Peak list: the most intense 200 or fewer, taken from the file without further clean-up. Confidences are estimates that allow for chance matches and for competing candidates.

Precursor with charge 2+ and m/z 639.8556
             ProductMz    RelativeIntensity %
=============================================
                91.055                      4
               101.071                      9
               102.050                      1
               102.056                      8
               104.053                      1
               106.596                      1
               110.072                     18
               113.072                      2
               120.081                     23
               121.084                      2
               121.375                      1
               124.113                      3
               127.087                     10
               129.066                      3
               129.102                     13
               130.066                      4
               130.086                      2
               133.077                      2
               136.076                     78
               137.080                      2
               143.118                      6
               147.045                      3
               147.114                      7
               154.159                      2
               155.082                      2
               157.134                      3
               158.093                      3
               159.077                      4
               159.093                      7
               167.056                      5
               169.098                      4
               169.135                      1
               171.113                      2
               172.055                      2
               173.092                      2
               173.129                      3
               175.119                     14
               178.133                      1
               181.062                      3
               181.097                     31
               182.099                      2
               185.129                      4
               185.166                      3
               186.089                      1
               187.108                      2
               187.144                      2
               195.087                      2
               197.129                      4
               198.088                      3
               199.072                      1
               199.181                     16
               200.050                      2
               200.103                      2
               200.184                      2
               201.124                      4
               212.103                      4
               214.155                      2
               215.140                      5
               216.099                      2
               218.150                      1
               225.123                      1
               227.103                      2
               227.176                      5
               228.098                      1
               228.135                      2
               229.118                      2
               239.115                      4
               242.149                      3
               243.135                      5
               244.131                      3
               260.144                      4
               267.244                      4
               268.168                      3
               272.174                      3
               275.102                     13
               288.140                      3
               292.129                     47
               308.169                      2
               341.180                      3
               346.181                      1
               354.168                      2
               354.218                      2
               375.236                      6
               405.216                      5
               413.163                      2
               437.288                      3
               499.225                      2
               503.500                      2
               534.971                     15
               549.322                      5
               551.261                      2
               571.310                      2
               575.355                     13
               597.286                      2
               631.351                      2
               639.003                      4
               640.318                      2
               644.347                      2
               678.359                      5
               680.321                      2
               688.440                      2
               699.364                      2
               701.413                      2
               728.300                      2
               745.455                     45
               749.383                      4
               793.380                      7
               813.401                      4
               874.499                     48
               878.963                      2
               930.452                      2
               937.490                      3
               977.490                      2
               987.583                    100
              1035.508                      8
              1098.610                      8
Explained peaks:
| m/z | ion |
|---|---|
| 175.119 | y1 |
| 375.236 | y3 |
| 575.355 | y5 |
| 688.440 | y6 |
| 745.455 | y7 |
| 874.499 | y8 |
| 987.583 | y9 |
| 292.129 | b2 |
| 405.216 | b3 |
| 158.093 | y1-NH3 |
| 1098.610 | y10-NH3 |
| 549.322 | y10-H2O²⁺ |
| 275.102 | b2-NH3 |
| 143.118 | internal-GL-CO |
| 169.098 | internal-VS-H2O |
| 171.113 | internal-GL |
| 173.129 | internal-TV-CO |
| 187.108 | internal-VS |
| 187.144 | internal-LT-CO |
| 197.129 | internal-LT-H2O |
| 201.124 | internal-TV |
| 214.155 | internal-QL-CO |
| 215.140 | internal-LT |
| 225.123 | internal-LE-H2O |
| 242.149 | internal-QL |
| 243.135 | internal-LE |
| 101.071 | imm. Q |
| 102.056 | imm. E |
| 136.076 | imm. Y |
| 137.080 | imm. Y 13C |
Rank 1: YQLEGLTVSLR
Conf.: 99%
Modifications: none
Formula: C57H95N15O18
Matched intensity: 57%
Bond coverage: 7 of 10
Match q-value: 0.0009
Protein's organism: Pseudomonas aeruginosa
Termini: one end was not made by the enzyme
Residues the ladder does not order: Y1-Q2, T7-V8, S9-L10

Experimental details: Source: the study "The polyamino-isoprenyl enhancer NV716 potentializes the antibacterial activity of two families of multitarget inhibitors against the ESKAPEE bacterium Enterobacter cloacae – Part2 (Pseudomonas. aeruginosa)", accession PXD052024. The sample was prepared from Pseudomonas aeruginosa BWHPSA046. Proteins were cut into peptides with trypsin. Acquisition was done on Q Exactive Plus. Fragment peaks have been charge-reduced to 1+ wherever their charge could be determined.